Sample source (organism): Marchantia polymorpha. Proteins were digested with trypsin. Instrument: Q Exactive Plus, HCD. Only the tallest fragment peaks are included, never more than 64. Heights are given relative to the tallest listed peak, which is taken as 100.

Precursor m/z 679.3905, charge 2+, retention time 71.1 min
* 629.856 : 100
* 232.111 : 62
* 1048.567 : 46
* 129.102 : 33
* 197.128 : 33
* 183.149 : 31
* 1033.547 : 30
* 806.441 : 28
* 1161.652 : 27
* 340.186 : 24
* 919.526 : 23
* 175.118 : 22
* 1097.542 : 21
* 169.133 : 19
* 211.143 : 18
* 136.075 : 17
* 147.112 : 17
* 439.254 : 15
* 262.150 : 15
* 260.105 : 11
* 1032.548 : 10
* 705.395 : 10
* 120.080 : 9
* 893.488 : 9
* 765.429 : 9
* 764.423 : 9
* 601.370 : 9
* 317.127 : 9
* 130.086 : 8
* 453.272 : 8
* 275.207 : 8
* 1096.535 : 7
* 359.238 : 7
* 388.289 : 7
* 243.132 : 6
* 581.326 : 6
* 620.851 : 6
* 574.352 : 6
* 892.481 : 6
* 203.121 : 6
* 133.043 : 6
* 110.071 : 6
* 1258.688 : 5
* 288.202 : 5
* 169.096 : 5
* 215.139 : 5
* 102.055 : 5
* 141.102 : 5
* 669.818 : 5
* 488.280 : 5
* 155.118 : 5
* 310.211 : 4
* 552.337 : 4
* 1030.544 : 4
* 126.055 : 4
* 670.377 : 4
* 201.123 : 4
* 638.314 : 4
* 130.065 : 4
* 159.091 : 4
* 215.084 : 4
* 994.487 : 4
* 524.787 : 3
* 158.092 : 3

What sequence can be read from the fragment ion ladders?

The precursor is at m/z 679.3905, its charge is 2+, and its neutral mass is 1356.766 Da.

The y ladder begins at 19.018 (water plus a proton) and is read from the C-terminus:
y1 147.112: +128.094 = K
y2 275.207: +128.095 = K
y3 388.289: +113.082 = L/I
y ion 574.352: +186.063 = a gap that could be W, or A + D, or E + G
y ion 705.395: +131.043 = M
y ion 806.441: +101.046 = T
y ion 919.526: +113.085 = L/I
y ion 1048.567: +129.041 = E
y ion 1161.652: +113.085 = L/I
Last y -> MH+ (whole peptide): 196.12 = a gap that could be P + V

b series | from N-terminus | start H+ (1.007):
b2 197.128: +196.121 = a gap that could be P + V
b3 310.211: +113.083 = L/I
b4 439.254: +129.043 = E
b5 552.337: +113.083 = L/I

Partial sequence: [196.121 Da]LELTM[186.063 Da]LKK. Mass does not tell L from I, so L stands for either.

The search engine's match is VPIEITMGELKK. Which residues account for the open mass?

The gap of 196.121 is VP, calculated 196.121.
The gap of 186.063 is GE, calculated 186.064.
Peptide mass: 1356.769 Da (calculated).

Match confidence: 99%
Assignments: y11++ at 629.856 | y9+ at 1048.567 | y1-H2O+ at 129.102 | b2+ at 197.128 | int(PI-CO) at 183.149 | y7+ at 806.441 | y10+ at 1161.652 | int(PIE) at 340.186 | y8+ at 919.526 | a2+ at 169.133 | int(PI) at 211.143 | y1+ at 147.112 | b4+ at 439.254 | y6+ at 705.395 | y1-NH3+ at 130.086 | int(PIEI) at 453.272 | y2+ at 275.207 | y3+ at 388.289 | int(IE) at 243.132 | y10++ at 581.326 | y11-H2O++ at 620.851 | y5+ at 574.352 | int(IT) at 215.139 | imm. E at 102.055 | b3+ at 310.211 | b5+ at 552.337 | prec-H2O++ at 670.377 | y9++ at 524.787